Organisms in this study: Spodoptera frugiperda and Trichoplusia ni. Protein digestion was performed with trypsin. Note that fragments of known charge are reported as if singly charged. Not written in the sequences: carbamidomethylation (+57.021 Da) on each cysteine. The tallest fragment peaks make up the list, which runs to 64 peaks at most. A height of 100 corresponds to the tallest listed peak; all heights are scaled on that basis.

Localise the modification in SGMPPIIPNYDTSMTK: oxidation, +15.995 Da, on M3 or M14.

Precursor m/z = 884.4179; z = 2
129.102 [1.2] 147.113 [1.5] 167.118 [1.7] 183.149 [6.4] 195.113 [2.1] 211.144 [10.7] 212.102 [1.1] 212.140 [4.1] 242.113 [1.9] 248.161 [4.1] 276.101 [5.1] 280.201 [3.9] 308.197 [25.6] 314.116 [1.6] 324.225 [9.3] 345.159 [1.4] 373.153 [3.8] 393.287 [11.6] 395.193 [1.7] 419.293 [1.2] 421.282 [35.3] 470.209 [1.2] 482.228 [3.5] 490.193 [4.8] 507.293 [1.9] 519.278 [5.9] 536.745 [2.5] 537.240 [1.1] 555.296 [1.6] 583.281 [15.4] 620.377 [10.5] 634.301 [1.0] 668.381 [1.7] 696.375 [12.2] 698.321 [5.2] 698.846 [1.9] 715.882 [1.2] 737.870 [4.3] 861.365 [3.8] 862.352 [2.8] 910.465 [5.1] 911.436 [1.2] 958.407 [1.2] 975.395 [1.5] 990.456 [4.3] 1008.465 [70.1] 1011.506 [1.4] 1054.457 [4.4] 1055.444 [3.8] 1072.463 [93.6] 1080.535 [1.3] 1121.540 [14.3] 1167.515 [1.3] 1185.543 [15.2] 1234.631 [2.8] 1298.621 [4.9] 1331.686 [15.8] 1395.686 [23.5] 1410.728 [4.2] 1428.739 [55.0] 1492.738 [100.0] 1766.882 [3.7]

M14 bears the modification, and the peptide is SGMPPIIPNYDTSM[Oxidation]TK. ion(s): y9 at 1072.463, y12 at 1395.686 and y13 at 1492.738 | fits: M14 | does not fit: M3.

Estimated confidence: 99%
Matched peaks: 129.102: y1-H2O; 147.113: y1; 167.118: int PP-CO; 183.149: int PI-CO; 195.113: int PP; 211.144: int PI; 212.102: int PN; 248.161: y2; 276.101: b3; 308.197: int PPI; 345.159: a4; 373.153: b4; 395.193: y3; 421.282: int PPII; 470.209: b5; 482.228: y4; 490.193: int PNYD; 519.278: y5-CH4SO; 555.296: a6; 583.281: b6; 634.301: y6-CH4SO; 668.381: a7; 696.375: b7; 737.870: y13-H2O(2+); 861.365: y7; 975.395: y8; 1008.465: y9-CH4SO; 1054.457: y9-H2O; 1055.444: y9-NH3; 1072.463: y9; 1121.540: y10-CH4SO; 1185.543: b11; 1234.631: y11-CH4SO; 1298.621: y11; 1331.686: y12-CH4SO; 1395.686: y12; 1428.739: y13-CH4SO; 1492.738: y13